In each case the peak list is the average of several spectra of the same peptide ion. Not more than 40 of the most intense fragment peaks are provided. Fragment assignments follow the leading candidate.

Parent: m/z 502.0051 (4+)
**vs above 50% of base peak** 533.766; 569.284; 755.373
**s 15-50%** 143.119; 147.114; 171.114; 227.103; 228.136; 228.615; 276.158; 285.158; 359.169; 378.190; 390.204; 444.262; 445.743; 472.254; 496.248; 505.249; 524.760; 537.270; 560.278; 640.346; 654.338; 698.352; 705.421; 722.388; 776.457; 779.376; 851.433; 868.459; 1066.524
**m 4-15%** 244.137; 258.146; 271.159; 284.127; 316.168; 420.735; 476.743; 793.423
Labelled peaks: 569.284 y11^2, 755.373 b7, 533.766 y10^2, 472.254 b4, 722.388 y6, 359.169 b3, 143.119 internal GL-CO, 851.433 y7, 147.114 y1, 537.270 y4, 171.114 internal GL, 698.352 b6, 524.760 y10-H2O^2, 285.158 b5^2, 868.459 b8, 496.248 y9-H2O^2, 276.158 y2, 390.204 y3, 378.190 b7^2, 654.338 y13^2, 444.262 a4, 1066.524 y10, 227.103 internal PE, 560.278 y11-H2O^2, 258.146 y2-H2O, 244.137 internal SR, 476.743 y8^2, 284.127 internal PEG
Suggested sequence: N(deam)SRIPEGLAGGTEGKFNEK
P(correct): 0.99
Molecular formula: C85H137N25O31
Theoretical neutral mass: 2003.9912 Da
Matched intensity: 77%
Source protein: Ferrienterobactin receptor (fepA, P05825)

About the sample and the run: The sample was prepared from Escherichia coli. Acquired with HCD fragmentation.